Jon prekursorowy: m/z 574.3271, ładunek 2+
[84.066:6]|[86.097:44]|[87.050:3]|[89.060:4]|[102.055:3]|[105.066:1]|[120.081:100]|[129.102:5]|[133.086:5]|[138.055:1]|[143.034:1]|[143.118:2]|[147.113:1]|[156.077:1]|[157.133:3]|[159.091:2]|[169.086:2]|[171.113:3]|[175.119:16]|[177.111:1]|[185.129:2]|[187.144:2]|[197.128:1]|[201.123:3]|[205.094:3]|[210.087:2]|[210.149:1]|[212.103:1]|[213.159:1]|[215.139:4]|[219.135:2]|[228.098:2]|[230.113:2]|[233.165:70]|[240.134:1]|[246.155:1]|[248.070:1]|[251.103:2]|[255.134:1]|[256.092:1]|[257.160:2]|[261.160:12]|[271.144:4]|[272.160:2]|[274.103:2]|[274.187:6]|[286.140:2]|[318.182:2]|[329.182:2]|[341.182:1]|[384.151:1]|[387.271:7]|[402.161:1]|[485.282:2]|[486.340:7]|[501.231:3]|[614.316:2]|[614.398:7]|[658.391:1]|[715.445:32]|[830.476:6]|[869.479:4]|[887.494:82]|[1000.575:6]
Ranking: {"FLGDTQVLVR": "99%"}
PTMs: none | Molecular formula: C52H86N14O15 | Precursor error: -0.1 ppm | Explained intensity: 83% | Bond coverage: 9 of 9 | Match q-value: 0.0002
Fragment assignments:
immonium L/I	86.097
immonium F	120.081
internal LG-CO	143.118
internal LG	171.113
y1	175.119
internal TQ-H2O	212.103
internal VL	213.159
internal TQ	230.113
a2	233.165
internal GDT-H2O	256.092
y2-NH3	257.160
b2	261.160
internal GDT	274.103
y2	274.187
internal LGD	286.140
b3	318.182
internal TQV	329.182
y3	387.271
internal GDTQ	402.161
y4	486.340
y5	614.398
y6	715.445
y7	830.476
y8-H2O	869.479
y8	887.494
y9	1000.575

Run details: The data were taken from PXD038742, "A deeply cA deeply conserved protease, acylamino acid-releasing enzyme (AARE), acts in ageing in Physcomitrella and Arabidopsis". Recorded for this sample: organism: Physcomitrella patens. Enzymatic digestion was performed using trypsin. The mass spectrometer used for acquisition was Q Exactive.